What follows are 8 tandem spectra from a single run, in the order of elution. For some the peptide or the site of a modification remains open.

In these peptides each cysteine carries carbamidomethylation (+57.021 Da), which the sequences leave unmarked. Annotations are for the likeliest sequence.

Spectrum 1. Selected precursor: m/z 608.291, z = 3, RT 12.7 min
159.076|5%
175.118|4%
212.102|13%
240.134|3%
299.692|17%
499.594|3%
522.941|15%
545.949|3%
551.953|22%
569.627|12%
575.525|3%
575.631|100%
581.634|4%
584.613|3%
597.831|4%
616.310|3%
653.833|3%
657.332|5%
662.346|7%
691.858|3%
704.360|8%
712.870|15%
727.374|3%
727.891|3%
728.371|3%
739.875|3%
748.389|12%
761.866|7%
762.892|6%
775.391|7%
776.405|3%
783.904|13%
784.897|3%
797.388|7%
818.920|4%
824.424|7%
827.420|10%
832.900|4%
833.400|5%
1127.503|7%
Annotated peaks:
575.631	parent-H3PO4(3+)
299.692	y(5)(2+)
712.870	y(12)-H3PO4(2+)
783.904	y(14)-H3PO4(2+)
212.102	b(3)-H2O
748.389	y(13)-H3PO4(2+)
827.420	y(15)-H3PO4(2+)
662.346	y(11)-H3PO4(2+)
761.866	y(12)(2+)
1127.503	b(11)-H3PO4
797.388	y(13)(2+)
833.400	y(14)(2+) iso1
159.076	b(2)
175.118	y(1)
597.831	y(10)-H3PO4(2+)
832.900	y(14)(2+)
584.613	y(15)(3+)
Best candidate: ASAATEQRNES[+79.9663]PGRIR
How sure: confident
Neutral mass: 1821.851 Da

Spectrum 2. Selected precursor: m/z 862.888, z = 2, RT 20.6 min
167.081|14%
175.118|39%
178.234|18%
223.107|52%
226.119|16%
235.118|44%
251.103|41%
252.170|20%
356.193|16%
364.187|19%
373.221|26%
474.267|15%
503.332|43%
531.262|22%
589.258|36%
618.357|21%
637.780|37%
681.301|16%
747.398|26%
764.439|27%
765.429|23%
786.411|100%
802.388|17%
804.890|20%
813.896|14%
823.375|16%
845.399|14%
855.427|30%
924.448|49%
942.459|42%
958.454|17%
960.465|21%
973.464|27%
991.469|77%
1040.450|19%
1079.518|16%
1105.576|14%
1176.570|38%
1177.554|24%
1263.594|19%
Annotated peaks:
786.411	y(7)
223.107	a(2)
235.118	int(PH)
942.459	y(9)-H3PO4
251.103	b(2)
175.118	y(1)
1176.570	y(11)-H3PO4
637.780	y(11)(2+)
589.258	y(10)(2+)
855.427	y(8)-H3PO4
373.221	y(3)
364.187	b(3)
1040.450	y(9)
1263.594	y(12)-H3PO4
681.301	y(12)(2+)
1079.518	y(10)-H3PO4
356.193	y(3)-NH3
474.267	y(4)
813.896	parent-H3PO4(2+)
Best candidate: SYISPHSS[+79.9663]PSQTPTR
How sure: probable
Neutral mass: 1723.761 Da

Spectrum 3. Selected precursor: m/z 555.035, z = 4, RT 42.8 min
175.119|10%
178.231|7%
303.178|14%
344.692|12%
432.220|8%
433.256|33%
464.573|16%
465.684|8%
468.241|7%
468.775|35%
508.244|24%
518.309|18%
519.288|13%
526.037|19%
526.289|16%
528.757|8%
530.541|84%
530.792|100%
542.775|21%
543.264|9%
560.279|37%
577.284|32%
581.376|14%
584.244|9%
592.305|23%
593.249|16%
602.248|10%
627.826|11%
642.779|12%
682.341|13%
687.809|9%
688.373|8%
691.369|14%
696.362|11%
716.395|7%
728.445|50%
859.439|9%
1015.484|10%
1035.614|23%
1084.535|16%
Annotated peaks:
530.792	parent-H3PO4(4+) iso1
530.541	parent-H3PO4(4+)
728.445	b(6)
560.279	y(4)
468.775	b(8)(2+)
433.256	b(7)(2+)
592.305	y(10)-H3PO4(2+)
1035.614	b(9)
542.775	y(9)-H3PO4(2+)
518.309	b(9)(2+)
1084.535	y(9)-H3PO4
581.376	b(5)
303.178	y(2)
344.692	y(5)(2+)
696.362	y(12)-H3PO4(2+)
627.826	y(11)-H3PO4(2+)
175.119	y(1)
688.373	y(5)
432.220	y(3)
716.395	b(13)-H3PO4(2+)
Best candidate: RPLTLFHAVPS[+79.9663]TEKQEQR
How sure: possible
Not ruled out: RPLTLFHAVPST[+79.9663]EKQEQR, possible
Neutral mass: 2216.111 Da

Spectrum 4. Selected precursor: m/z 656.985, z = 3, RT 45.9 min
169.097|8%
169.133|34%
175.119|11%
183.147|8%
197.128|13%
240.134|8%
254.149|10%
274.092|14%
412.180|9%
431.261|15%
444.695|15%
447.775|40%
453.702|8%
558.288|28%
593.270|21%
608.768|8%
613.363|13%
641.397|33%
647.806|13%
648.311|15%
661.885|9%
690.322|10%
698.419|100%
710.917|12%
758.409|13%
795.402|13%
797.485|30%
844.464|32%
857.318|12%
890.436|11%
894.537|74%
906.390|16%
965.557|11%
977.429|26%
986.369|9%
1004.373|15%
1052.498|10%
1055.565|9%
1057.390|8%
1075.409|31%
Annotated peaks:
698.419	y(7)
894.537	y(9)
447.775	y(9)(2+)
641.397	y(6)
1075.409	b(10)
797.485	y(8)
977.429	b(10)-H3PO4
593.270	b(6)-H3PO4
906.390	b(9)-H3PO4
1004.373	b(9)
431.261	y(4)
197.128	b(2)-H2O
857.318	b(8)-H2O
254.149	int(PVG)
690.322	b(7)-H3PO4
986.369	b(9)-H2O
169.097	int(AP)
453.702	b(9)-H3PO4(2+)
1057.390	b(10)-H2O
Best candidate: LTHGDS[+79.9663]PSEAPVGPLGQVK
How sure: likely
Not ruled out: LT[+79.9663]HGDSPSEAPVGPLGQVK, unlikely
Neutral mass: 1967.933 Da

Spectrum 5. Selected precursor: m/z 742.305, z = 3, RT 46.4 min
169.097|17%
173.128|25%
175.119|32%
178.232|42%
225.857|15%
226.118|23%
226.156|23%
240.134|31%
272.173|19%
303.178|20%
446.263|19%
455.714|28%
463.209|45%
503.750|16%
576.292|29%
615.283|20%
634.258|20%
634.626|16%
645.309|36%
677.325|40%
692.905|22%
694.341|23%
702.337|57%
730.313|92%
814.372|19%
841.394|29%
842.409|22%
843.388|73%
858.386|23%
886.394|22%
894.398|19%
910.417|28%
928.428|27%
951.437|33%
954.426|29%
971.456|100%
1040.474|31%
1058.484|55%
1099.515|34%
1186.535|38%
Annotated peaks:
971.456	b(9)
702.337	y(6)-H3PO4
1058.484	b(10)
463.209	y(3)
645.309	y(5)-H3PO4
175.119	y(1)
1040.474	b(10)-H2O
576.292	y(4)
954.426	b(9)-NH3
226.156	b(2)
842.409	b(8)
303.178	y(2)
Best candidate: KPPEFEGGESLS[+79.9663]SGS[+79.9663]LCQR
How sure: likely
Not ruled out: KPPEFEGGESLSS[+79.9663]GS[+79.9663]LCQR, unlikely
Neutral mass: 2223.893 Da
Likely co-fragmented peptide: NLHQSNFSLSGAQIDDNNPR [z=3] - y(2) 272.173, y(5) 615.283, y(6) 730.313, b(7) 841.394, b(8) 928.428, y(10) 1099.515

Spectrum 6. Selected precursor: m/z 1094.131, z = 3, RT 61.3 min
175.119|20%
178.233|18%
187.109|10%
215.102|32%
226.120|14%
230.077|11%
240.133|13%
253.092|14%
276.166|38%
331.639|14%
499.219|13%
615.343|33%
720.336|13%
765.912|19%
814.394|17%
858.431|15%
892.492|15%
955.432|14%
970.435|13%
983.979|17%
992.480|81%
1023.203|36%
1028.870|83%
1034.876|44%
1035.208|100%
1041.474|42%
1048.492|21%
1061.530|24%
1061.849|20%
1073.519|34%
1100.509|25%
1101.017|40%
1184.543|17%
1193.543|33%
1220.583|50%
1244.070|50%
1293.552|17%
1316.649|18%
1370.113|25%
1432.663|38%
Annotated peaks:
992.480	y(17)-H3PO4(2+)
1220.583	y(10)
1244.070	y(22)-H3PO4(2+)
1041.474	y(17)(2+)
1101.017	y(19)-H3PO4(2+) iso1
276.166	y(2)
1432.663	y(12)
1073.519	y(9)
1193.543	y(21)-H3PO4(2+)
615.343	y(5)
215.102	b(2)
1100.509	y(19)-H3PO4(2+)
175.119	y(1)
858.431	y(7)
226.120	int(PQ)
230.077	int(DN)
187.109	a(2)
Best candidate: VDNS[+79.9663]SLTGESEPQTRS[+79.9663]PDFTNENPLETR
How sure: possible
Not ruled out: VDNSS[+79.9663]LTGESEPQTRS[+79.9663]PDFTNENPLETR, unlikely
Neutral mass: 3279.371 Da

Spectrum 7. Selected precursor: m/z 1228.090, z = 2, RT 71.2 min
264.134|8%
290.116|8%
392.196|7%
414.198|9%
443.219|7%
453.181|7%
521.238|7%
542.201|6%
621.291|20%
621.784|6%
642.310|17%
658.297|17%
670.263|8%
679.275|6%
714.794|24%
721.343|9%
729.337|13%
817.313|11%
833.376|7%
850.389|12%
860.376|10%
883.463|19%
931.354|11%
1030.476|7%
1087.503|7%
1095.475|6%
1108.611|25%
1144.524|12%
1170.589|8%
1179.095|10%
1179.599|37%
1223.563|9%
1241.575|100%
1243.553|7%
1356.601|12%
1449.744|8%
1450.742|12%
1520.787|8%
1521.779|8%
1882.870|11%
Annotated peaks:
1108.611	y(9)
883.463	y(7)
1450.742	y(13)-H3PO4 iso1
1179.095	parent-H3PO4(2+)
290.116	b(3)
1449.744	y(13)-H3PO4
1521.779	y(14)-H3PO4 iso1
1520.787	y(14)-H3PO4
453.181	b(4)
443.219	y(3)
Best candidate: TGMYVATLAGSQS[+79.9663]PKPLMVHMR
How sure: likely
Not ruled out: TGMYVATLAGS[+79.9663]QSPKPLMVHMR, unlikely
Neutral mass: 2454.165 Da

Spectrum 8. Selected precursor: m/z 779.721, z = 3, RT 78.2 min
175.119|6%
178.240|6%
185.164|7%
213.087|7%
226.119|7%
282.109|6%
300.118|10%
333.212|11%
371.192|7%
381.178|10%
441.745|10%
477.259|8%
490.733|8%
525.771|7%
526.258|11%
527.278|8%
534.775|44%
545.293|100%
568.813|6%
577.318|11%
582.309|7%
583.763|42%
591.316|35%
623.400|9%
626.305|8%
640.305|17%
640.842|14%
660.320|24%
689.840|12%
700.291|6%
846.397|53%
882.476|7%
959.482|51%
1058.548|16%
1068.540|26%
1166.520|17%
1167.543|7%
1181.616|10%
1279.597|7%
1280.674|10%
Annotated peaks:
545.293	y(5)
846.397	y(7)
959.482	y(8)
534.775	b(11)-H3PO4(2+)
583.763	b(11)(2+)
591.316	b(12)-H3PO4(2+)
1068.540	b(11)-H3PO4
660.320	y(6)
1166.520	b(11)
640.305	b(12)(2+)
1058.548	y(9)
689.840	b(13)(2+)
577.318	y(10)-H2O(2+)
333.212	y(3)
441.745	b(9)-H3PO4(2+)
300.118	int(PDS)
623.400	b(6)-H3PO4
490.733	b(9)(2+)
477.259	b(10)-H3PO4(2+)
527.278	y(5)-H2O
882.476	b(9)-H3PO4
1279.597	b(12)
213.087	int(DP)
282.109	int(PDS-H2O)
Best candidate: KGRIS[+79.9663]VGSDADLVIWDPDSVK
How sure: likely
Not ruled out: KGRISVGS[+79.9663]DADLVIWDPDSVK, unlikely
Neutral mass: 2336.141 Da

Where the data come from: This one is from Mus musculus. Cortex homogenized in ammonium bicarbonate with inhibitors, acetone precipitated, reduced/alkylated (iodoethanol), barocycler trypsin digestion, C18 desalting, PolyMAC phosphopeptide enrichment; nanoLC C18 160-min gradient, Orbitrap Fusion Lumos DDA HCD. The sample: strain: C57; material: sensorimotor cortex homogenate; treatment: alpha-synuclein preformed fibrils; time: 3 months post-injection; extract: phosphopeptide enrichment (PolyMAC). The protease used was trypsin. Measured on Orbitrap Fusion Lumos (HCD).